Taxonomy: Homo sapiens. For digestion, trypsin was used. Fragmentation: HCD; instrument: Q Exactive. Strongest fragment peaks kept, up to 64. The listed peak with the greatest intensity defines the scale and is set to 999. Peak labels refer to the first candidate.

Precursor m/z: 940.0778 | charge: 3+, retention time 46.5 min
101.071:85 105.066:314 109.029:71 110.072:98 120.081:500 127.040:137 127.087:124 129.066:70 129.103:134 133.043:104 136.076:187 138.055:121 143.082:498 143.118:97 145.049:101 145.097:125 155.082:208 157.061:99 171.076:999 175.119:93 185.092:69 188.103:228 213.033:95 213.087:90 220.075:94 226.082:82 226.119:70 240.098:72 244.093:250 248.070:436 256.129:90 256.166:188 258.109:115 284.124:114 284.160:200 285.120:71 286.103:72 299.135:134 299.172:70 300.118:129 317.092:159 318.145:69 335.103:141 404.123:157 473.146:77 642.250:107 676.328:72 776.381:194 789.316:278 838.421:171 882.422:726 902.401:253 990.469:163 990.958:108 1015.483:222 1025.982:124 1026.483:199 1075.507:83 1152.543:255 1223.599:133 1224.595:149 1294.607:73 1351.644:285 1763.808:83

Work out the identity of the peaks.
175.119 -> y1 | 642.250 -> y4 | 789.316 -> y5 | 902.401 -> y6 | 1015.483 -> y7 | 1152.543 -> y8 | 1223.599 -> y9 | 1294.607 -> y10 | 1351.644 -> y11 | 676.328 -> y11(2+) | 776.381 -> y13(2+) | 882.422 -> y15(2+) | 990.469 -> y17(2+) | 1025.982 -> y18(2+) | 1075.507 -> y19(2+) | 248.070 -> b2 | 335.103 -> b3 | 317.092 -> b3-H2O | 404.123 -> b4-H2O | 220.075 -> a2 | 101.071 -> internal GA-CO | 129.066 -> internal GA | 143.082 -> internal AA | 185.092 -> internal DP-CO | 213.087 -> internal DP | 300.118 -> internal PDS | 110.072 -> immonium H | 120.081 -> immonium F | 133.043 -> immonium C(cam) | 1026.483 -> y18(2+) iso1 | 1224.595 -> y9 iso1

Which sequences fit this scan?
SC[Carbamidomethyl]SSSC[Carbamidomethyl]VATDPDSIGAAHLIFC[Carbamidomethyl]C[Carbamidomethyl]FR (firm)

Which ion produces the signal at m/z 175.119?
The annotation at m/z 175.119 is y1, which stands for the last residue (R), charge 1+.